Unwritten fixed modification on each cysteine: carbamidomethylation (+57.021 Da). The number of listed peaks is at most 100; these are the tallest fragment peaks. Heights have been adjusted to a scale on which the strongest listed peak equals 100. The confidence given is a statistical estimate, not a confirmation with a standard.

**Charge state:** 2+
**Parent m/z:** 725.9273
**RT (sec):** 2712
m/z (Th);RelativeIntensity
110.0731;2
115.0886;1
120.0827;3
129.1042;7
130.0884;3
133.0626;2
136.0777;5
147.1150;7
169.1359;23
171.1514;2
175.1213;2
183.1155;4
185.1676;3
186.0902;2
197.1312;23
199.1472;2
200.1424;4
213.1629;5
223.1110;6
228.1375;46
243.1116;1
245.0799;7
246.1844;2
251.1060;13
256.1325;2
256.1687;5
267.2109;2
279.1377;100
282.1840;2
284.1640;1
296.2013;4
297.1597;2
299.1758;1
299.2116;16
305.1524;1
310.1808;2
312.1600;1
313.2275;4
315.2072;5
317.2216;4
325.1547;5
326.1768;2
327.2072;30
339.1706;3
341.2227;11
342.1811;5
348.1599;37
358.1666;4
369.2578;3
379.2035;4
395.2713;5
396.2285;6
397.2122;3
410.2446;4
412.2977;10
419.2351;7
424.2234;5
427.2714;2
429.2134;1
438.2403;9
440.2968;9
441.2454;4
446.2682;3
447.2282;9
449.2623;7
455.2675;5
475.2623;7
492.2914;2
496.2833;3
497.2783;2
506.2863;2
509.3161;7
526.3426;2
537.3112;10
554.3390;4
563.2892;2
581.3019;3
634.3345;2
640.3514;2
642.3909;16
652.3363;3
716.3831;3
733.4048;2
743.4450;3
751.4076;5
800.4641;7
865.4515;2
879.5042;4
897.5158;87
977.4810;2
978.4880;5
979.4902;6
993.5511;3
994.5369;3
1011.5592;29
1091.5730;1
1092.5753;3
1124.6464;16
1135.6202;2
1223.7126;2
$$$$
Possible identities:
1) AGVVLNPGTPVEAVK (0.99)
Precursor error: +14.4 ppm; Intensity explained: 47%; Bond coverage: 11 of 14; From protein: Ribulose-phosphate 3-epimerase (rpe, A0AAW9K3K8); Location: 109-123; Observed mass: 1449.840 Da; Order taken from the database: A1-V3, P10-V11
Peak labels: y1-18 = 129.1042 | y1-17 = 130.0884 | y1 = 147.1150 | a3 = 200.1424 | b3 = 228.1375 | y2 = 246.1844 | internal PGT = 256.1325 | internal GVV = 256.1687 | y3-18 = 299.2116 | y3 = 317.2216 | internal PVE = 326.1768 | b4 = 327.2072 | internal GVVL = 369.2578 | internal PVEA = 397.2122 | a5 = 412.2977 | b5 = 440.2968 | y4 = 446.2682 | y9^2 = 449.2623 | internal PVEAV = 496.2833 | y10-18^2 = 497.2783 | y10^2 = 506.2863 | a6 = 526.3426 | b6-17 = 537.3112 | b6 = 554.3390 | internal PGTPVE = 581.3019 | y6 = 642.3909 | y7 = 743.4450 | y8 = 800.4641 | y9-18 = 879.5042 | y9 = 897.5158 | y10-18 = 993.5511 | y10-17 = 994.5369 | y10 = 1011.5592 | y11 = 1124.6464 | y12 = 1223.7126

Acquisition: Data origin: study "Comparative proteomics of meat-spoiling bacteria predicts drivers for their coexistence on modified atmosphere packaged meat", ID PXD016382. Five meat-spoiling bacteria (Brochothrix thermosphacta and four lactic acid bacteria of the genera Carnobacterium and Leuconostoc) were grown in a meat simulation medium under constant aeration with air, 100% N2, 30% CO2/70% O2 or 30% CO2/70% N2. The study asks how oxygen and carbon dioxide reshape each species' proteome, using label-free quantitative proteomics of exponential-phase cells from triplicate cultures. Conditions of this sample: material: bacterial cells; medium: meat simulation medium; time: exponential growth phase. The digest was prepared with trypsin. Instrument = Q Exactive HF-X; fragmentation = HCD.